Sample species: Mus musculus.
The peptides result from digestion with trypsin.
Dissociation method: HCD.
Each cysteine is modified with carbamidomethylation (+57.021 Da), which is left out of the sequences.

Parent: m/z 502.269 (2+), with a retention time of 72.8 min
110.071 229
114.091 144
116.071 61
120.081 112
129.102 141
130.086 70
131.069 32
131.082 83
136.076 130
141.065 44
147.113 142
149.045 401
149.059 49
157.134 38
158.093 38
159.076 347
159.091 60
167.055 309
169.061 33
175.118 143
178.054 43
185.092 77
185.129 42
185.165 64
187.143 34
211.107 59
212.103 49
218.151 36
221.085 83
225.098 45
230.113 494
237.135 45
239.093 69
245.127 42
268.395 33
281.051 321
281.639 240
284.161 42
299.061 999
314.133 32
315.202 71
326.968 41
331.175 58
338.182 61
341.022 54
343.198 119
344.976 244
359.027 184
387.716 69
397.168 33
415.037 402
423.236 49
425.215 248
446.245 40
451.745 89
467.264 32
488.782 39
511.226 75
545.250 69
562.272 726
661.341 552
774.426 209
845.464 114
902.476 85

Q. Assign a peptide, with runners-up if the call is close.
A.
1. TGALVHSYR - 99%

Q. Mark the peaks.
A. y1 (175.118), y2 (338.182), y3 (425.215), y4 (562.272), y4^2+ (281.639), y5 (661.341), y5^2+ (331.175), y6 (774.426), y6^2+ (387.716), y7 (845.464), y7^2+ (423.236), y8 (902.476), y8^2+ (451.745), b2 (159.076), b3 (230.113), b4 (343.198), y1-NH3 (158.093), y4-NH3 (545.250), b2-H2O (141.065), b3-H2O (212.103), a2 (131.082), a4 (315.202), int(AL-CO) (157.134), int(AL) (185.129), int(HS) (225.098), int(VH) (237.135), Imm-H (110.071), Imm-Y (136.076)

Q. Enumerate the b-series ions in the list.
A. b2, b3 and b4.

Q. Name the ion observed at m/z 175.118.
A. m/z 175.118 corresponds to y1, i.e. the last residue (R), charge 1+.